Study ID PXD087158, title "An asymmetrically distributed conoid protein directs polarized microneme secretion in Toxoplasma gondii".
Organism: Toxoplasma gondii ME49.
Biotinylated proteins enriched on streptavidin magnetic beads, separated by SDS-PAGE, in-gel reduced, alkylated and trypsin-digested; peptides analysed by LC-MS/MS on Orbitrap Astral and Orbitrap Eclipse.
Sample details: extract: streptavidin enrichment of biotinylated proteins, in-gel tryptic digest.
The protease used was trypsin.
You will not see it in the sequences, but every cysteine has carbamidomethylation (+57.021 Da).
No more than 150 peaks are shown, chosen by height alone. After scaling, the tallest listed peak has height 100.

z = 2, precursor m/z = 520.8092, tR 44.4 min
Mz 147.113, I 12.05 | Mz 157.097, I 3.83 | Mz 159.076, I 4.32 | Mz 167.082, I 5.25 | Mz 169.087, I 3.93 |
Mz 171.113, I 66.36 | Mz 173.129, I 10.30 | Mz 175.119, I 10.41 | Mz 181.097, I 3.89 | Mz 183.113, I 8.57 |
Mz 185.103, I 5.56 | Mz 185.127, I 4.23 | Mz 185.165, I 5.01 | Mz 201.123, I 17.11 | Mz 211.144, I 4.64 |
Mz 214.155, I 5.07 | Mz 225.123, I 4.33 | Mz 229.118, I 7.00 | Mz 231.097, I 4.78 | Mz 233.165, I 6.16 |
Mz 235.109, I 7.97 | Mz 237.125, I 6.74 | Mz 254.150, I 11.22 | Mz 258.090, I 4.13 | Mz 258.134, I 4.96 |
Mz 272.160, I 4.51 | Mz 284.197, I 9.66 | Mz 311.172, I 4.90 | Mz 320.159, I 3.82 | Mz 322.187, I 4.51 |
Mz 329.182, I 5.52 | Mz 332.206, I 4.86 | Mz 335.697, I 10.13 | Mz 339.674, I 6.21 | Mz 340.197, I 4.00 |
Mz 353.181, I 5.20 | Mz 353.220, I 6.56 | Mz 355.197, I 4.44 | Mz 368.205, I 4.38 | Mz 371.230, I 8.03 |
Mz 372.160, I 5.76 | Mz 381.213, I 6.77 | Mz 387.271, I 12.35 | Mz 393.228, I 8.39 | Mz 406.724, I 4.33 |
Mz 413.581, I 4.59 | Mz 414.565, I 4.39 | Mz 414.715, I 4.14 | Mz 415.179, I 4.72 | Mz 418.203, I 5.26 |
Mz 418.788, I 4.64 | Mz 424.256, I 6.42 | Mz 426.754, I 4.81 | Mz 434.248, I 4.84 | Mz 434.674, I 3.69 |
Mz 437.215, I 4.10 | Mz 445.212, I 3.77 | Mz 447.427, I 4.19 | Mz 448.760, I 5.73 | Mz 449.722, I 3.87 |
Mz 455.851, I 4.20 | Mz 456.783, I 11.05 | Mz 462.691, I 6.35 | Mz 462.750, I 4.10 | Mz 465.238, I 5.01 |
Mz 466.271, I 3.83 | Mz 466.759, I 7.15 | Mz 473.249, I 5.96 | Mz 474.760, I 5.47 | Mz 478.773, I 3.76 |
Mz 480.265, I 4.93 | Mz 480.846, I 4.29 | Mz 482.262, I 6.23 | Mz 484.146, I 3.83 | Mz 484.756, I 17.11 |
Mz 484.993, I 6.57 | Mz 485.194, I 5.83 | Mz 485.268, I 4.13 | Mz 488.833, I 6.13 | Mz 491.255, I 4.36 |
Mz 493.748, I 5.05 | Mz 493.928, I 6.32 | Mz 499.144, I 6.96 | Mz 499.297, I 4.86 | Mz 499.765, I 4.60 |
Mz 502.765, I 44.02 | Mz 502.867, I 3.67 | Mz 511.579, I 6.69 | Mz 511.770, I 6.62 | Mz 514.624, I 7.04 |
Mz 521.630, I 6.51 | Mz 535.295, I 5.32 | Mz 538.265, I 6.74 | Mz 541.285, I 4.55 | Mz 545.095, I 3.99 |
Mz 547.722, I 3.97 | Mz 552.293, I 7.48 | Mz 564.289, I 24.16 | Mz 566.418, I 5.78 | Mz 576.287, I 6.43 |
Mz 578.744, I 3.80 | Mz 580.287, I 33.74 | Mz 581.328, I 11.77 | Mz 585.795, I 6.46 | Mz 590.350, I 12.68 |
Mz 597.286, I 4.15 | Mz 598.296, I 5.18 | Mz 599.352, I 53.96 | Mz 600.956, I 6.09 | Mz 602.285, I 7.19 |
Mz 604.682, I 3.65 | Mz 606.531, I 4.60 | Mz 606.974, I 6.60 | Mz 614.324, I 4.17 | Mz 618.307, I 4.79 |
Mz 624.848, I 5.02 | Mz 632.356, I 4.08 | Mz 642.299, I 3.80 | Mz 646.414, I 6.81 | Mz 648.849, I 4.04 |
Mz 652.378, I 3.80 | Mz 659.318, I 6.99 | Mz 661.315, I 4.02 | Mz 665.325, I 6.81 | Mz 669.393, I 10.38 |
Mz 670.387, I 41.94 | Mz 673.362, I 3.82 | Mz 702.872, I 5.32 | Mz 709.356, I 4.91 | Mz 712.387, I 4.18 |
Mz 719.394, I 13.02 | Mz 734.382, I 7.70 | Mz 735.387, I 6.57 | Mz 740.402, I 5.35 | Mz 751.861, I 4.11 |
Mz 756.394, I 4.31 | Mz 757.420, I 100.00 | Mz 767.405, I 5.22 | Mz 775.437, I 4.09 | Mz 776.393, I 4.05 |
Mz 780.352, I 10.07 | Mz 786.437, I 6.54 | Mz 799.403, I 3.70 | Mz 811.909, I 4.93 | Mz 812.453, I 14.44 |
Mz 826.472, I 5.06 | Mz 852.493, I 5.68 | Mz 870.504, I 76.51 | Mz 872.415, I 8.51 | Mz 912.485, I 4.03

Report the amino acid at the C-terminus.
The residue is arginine (R).

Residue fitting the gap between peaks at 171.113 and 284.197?
The gap equals 113.084 and corresponds to leucine or isoleucine (L/I), which has a residue mass of 113.084.

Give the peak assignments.
171.113 -> b2+, 175.119 -> y1+, 254.150 -> int. LSA-H2O, 272.160 -> int. LSA, 284.197 -> b3+, 335.697 -> y6++, 353.220 -> b4-H2O+, 371.230 -> b4+, 387.271 -> y3+, 424.256 -> b5-H2O+, 426.754 -> y8-H2O++, 485.268 -> y4-NH3+, 599.352 -> y5+, 652.378 -> y6-H2O+, 670.387 -> y6+, 757.420 -> y7+, 852.493 -> y8-H2O+, 870.504 -> y8+

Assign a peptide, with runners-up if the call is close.
#1 AVLSAPDLVR - 99%

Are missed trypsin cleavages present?
Zero missed sites.